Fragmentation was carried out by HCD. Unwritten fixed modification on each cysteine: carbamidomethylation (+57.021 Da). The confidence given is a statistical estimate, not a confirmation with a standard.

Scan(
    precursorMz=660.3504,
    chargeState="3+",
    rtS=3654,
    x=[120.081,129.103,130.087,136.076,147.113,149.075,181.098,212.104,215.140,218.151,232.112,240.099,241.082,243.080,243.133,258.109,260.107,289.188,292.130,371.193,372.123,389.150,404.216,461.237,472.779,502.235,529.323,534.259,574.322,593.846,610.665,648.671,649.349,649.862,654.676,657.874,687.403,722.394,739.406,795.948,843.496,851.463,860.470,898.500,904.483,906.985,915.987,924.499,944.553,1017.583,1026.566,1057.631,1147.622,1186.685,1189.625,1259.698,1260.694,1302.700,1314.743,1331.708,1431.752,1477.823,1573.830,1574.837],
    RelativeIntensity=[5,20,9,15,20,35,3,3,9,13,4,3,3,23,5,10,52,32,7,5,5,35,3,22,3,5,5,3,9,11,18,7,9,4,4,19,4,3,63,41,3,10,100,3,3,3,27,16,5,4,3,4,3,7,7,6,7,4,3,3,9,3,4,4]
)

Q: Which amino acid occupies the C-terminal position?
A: E, glutamate.

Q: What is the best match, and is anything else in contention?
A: MQEIYQELTRLKAAVGE
Estimated confidence: 99%

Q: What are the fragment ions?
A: y6 574.322 | y7 +L 687.403 | y9 +TR 944.553 | y9++ 472.779 | y10 +L 1057.631 | y10++ 529.323 | y11 +E 1186.685 | y11++ 593.846 | y12 +Q 1314.743 | y12++ 657.874 | y13++ +Y 739.406 | y14++ +I 795.948 | y15++ +E 860.470 | y16++ +Q 924.499 | b2 +MQ 260.107 | b3 +E 389.150 | b4 +I 502.235 | y15-H2O++ 851.463 | y16-NH3++ 915.987 | b2-NH3 243.080 | b3-NH3 372.123 | a2 232.112 | parent-NH3+++ 654.676 | internal LT 215.140 | internal QE-H2O 240.099 | internal EI 243.133 | internal QE 258.109 | internal YQ 292.130 | internal QEI 371.193 | internal QEIY 534.259 | Imm-Y 136.076

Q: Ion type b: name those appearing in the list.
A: b2, b3 and b4.

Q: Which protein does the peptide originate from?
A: CD209 antigen (CD209, Q9NNX6), residues 166 to 182.

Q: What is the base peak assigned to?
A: The ion y15++ accounts for m/z 860.470: the last 15 residues (EIYQELTRLKAAVGE), charge 2+.

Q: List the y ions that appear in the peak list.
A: y6, y7, y9, y10, y11, y12, y13, y14, y15 and y16.